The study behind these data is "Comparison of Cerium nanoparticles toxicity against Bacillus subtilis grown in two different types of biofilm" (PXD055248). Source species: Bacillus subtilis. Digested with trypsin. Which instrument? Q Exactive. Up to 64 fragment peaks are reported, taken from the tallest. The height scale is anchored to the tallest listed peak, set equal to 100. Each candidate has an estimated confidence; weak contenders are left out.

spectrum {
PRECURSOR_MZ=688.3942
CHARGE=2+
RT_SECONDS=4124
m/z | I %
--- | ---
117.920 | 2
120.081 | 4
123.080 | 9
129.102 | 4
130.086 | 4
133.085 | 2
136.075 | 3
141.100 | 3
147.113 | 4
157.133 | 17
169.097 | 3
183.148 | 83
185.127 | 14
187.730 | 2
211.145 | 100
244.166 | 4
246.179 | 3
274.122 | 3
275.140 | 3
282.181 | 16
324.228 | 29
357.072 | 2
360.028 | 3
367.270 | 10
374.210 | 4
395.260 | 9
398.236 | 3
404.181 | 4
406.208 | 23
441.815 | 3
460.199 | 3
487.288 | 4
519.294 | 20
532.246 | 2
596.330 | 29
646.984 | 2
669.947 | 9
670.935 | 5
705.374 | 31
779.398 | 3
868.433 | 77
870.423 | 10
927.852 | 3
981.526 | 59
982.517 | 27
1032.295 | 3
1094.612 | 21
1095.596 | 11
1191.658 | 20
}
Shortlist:
- IAPLIYWLC(cam)VK | high, 99%
Calculated monoisotopic mass: 1374.7734 Da; Explained intensity: 83%; Backbone bonds with an ion: 9 of 10; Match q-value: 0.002; Protein match: Membrane protein YknW (yknW, O31709); Species: Bacillus subtilis; Peptide ends: one end was not made by the enzyme; Order not shown by the fragments: I1-A2
Assigned peaks:
129.102  y1-H2O
130.086  y1-NH3
136.075  immonium Y
141.100  internal AP-CO
147.113  y1
157.133  a2
169.097  internal AP
183.148  internal PL-CO
185.127  b2
211.145  internal PL
246.179  y2
274.122  internal LC(cam)
282.181  b3
324.228  internal PLI
367.270  a4
395.260  b4
406.208  y3
460.199  internal WLC(cam)
487.288  internal PLIY
519.294  y4
596.330  y9^2
705.374  y5
868.433  y6
981.526  y7
1094.612  y8
1191.658  y9